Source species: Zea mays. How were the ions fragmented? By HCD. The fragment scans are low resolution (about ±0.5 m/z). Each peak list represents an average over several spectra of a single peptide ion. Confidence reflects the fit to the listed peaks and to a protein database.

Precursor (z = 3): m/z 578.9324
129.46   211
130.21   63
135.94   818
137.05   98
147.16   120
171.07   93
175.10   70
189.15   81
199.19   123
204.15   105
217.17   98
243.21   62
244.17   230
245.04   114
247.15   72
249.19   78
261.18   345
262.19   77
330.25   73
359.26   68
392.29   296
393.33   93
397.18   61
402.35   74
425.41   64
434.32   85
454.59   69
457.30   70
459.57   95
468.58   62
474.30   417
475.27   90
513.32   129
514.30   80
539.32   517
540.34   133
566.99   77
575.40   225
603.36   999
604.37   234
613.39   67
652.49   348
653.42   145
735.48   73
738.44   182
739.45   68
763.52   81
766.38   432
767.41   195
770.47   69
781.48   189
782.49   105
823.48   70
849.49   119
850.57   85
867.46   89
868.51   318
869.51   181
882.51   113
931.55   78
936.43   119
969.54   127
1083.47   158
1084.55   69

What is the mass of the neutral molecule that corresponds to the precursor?
Subtract 1.00728 from the m/z and multiply the result by 3: 1733.775 Da.

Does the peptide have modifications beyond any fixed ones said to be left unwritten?
No, nothing to report.

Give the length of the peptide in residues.
15 residues in total.

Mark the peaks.
y1+ +K (147.16) | y2+ +G (204.15) | y3+ +G (261.18) | y4+ +M (392.29) | y5+ +F (539.32) | y6+ +I (652.49) | y7+ +E (781.48) | y8+ +S (868.51) | y9+ +T (969.54) | y10++ +Y (566.99) | b3+ +RAM (359.26) | b4+ +D (474.30) | b5+ +E (603.36) | b7+ +YT (867.46) | b7++ (434.32) | b9+ +SE (1083.47) | y3-H2O+ (243.21) | y3-NH3+ (244.17) | b4-NH3+ (457.30) | b7-H2O++ (425.41) | b8-H2O+ (936.43) | b6+ or b13++ (766.38) | y4+ M+1 (393.33) | b4+ M+1 (475.27) | y5+ M+1 (540.34) | b5+ M+1 (604.37) | y6+ M+1 (653.42) | y7+ M+1 (782.49) | y8+ M+1 (869.51) | b9+ M+1 (1084.55)

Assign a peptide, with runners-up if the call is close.
  RAMDEYTSEIFMGGK - firm, 99%

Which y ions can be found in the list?
y1, y2, y3, y4, y5, y6, y7, y8, y9 and y10.